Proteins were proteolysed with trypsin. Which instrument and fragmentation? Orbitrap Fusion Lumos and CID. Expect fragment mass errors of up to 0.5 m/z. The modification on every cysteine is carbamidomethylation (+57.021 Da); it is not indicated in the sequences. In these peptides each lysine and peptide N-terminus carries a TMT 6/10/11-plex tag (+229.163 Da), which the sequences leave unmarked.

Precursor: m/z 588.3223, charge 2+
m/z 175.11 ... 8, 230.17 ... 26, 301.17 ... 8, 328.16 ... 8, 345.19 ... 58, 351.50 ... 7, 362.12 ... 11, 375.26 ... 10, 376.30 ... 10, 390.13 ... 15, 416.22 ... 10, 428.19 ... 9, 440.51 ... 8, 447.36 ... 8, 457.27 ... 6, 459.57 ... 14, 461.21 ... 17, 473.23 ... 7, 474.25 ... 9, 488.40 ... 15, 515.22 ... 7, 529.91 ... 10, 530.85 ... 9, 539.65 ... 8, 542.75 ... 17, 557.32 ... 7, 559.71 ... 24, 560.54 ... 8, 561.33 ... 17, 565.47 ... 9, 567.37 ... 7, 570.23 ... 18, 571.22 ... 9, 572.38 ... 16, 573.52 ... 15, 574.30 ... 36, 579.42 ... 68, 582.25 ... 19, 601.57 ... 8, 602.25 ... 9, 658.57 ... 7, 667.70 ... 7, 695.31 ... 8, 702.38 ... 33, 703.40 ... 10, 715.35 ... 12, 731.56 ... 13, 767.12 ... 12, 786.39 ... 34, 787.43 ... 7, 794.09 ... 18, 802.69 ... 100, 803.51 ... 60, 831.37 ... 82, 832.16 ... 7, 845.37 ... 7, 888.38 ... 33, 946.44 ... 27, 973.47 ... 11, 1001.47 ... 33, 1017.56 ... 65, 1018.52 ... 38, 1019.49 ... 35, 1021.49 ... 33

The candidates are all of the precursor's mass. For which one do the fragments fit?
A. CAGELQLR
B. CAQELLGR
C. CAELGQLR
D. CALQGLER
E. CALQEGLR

Candidate E, CALQEGLR.

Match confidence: very high
Peak assignments:
- y1, 175.11
- y3, 345.19
- y4, 474.25
- y5, 602.25
- y6, 715.35
- y7, 786.39
- b1, 390.13
- b2, 461.21
- b3, 574.30
- b4, 702.38
- b5, 831.37
- b6, 888.38
- b7, 1001.47
- y3-NH3, 328.16
- y4-NH3, 457.27
- b3-NH3, 557.32
- a1, 362.12
- a7, 973.47
- p-H2O(2+), 579.42
- b4+i, 703.40
- y7+i, 787.43